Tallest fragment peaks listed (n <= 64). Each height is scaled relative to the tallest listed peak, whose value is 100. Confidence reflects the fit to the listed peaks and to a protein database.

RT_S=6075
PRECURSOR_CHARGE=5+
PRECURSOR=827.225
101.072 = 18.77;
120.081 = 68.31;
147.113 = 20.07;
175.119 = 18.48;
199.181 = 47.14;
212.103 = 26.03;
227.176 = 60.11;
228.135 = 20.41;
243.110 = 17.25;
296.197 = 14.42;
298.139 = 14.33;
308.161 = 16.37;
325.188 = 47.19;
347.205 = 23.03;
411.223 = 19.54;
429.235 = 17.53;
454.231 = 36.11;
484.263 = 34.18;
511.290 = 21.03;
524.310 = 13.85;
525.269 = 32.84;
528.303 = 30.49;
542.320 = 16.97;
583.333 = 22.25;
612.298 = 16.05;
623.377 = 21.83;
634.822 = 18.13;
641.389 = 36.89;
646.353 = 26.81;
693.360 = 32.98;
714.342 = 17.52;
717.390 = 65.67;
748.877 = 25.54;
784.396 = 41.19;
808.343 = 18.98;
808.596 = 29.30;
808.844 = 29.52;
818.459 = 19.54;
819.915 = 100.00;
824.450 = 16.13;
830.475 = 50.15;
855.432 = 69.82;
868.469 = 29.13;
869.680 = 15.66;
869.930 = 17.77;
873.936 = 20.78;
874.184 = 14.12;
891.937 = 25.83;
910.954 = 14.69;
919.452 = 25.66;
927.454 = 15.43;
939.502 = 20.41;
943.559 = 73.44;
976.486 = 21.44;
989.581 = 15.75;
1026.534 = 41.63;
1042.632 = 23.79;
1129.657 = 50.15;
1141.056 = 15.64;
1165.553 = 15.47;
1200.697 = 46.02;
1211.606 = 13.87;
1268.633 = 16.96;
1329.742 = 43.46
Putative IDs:
1. LLVDSLPPSTKPFQEAQSELNQAAADLNQSAGEVVHATR, 0.99
Mods: none
Explained intensity: 46%
Protein match: Talin-2 (TLN2, Q9Y4G6)
Measured neutral mass: 4131.089 Da
Order taken from the database: V3-S5, P7-Q17, S18-L20, N21-Q22, D26-L27, N28-Q29, G32-V34, A37-T38
Peaks accounted for: 101.072 imm(Q) | 120.081 imm(F) | 175.119 y1 | 199.181 a2 | 227.176 b2 | 228.135 int. LN | 243.110 int. NQ | 347.205 y3 | 484.263 y4 | 511.290 int. PPSTK | 528.303 b5 | 583.333 y5 | 623.377 b6-H2O | 634.822 y12++ | 641.389 b6 | 748.877 y14++ | 784.396 y15++ | 819.915 y16++ | 855.432 y17++ | 868.469 y8 | 910.954 y18-NH3++ | 939.502 y9 | 976.486 y19++ | 1026.534 y10 | 1141.056 y22++ | 1268.633 y12

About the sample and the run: The sample under study is from Homo sapiens. Recorded for this sample: material: kidney tissue; method: LC-MS/MS, Q Exactive HF. The peptides result from digestion with trypsin. Fragmentation used: HCD.